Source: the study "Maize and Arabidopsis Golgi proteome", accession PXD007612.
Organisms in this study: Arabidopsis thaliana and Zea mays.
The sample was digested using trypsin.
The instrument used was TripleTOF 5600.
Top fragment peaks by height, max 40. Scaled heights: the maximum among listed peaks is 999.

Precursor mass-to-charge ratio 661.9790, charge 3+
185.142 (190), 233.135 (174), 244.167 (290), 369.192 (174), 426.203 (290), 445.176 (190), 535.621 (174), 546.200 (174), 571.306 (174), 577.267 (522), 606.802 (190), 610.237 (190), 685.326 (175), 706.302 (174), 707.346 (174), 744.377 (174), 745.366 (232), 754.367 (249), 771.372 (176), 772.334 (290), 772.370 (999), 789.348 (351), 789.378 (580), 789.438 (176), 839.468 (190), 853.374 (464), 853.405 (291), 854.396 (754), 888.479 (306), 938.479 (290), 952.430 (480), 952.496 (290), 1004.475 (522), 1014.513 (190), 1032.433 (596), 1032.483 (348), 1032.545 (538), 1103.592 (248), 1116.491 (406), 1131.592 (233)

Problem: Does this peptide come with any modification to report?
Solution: Yes. Reportable: oxidation on M13.

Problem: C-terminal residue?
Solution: Lysine, written K.

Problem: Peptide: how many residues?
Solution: It has 17 residues.

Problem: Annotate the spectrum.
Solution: y(2) (244.167) | y(5) (577.267) | y(6) (706.302) | y(7) (853.374) | y(8) (952.430) | y(10)++ (606.802) | y(12)++ (707.346) | b(5) (571.306) | b(6) (685.326) | b(7) (772.370) | b(9) (1032.483) | b(10) (1131.592) | y(7)-CH4SO (789.378) | b(7)-H2O (754.367) | b(8)-H2O++ (426.203) | a(7) (744.377) | a(9) (1004.475)

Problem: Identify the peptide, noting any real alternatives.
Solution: GDRIENSPYVFEM[Oxidation]GEPK
Conf.: 99%

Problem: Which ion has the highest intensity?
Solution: The annotation at m/z 772.370 is b(7), which stands for the first 7 residues (GDRIENS), charge 1+.